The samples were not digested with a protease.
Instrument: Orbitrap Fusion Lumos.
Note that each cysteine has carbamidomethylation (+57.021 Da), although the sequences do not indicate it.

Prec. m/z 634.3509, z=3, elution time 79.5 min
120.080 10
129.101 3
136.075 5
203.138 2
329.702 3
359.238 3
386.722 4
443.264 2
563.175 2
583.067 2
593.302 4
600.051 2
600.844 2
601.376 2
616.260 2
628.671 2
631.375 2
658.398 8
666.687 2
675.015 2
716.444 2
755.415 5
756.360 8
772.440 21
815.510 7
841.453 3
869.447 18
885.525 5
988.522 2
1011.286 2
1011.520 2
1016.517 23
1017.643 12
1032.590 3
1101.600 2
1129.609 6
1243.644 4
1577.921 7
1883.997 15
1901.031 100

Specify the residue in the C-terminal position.
R, that is, arginine.

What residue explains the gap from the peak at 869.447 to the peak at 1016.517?
Observed 147.070, residue mass 147.068, matched to phenylalanine (F).

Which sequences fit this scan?
[-17.0265]-QPDLRYLFLNGNKLAR
Est. probability: 99%

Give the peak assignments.
F immonium	120.080
Y immonium	136.075
y6(2+)	329.702
y3	359.238
y7(2+)	386.722
y8(2+)	443.264
b5	593.302
y5	601.376
prec-NH3(3+)	628.671
y6	658.398
y7-NH3	755.415
b6	756.360
y7	772.440
a7	841.453
b7	869.447
y8	885.525
a8	988.522
b8	1016.517
y9	1032.590
a9	1101.600
b9	1129.609
b10	1243.644
y13	1577.921
prec	1901.031

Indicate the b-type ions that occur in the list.
b5, b6, b7, b8, b9 and b10.

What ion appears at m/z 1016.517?
The peak at m/z 1016.517 belongs to b8, i.e. the first 8 residues (QPDLRYLF), charge 1+.

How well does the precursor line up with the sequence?
The computed m/z is 634.3512; the error is therefore -0.5 ppm.

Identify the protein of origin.
Leucine-rich alpha-2-glycoprotein (LRG1, P02750, Homo sapiens), residues 235 to 250.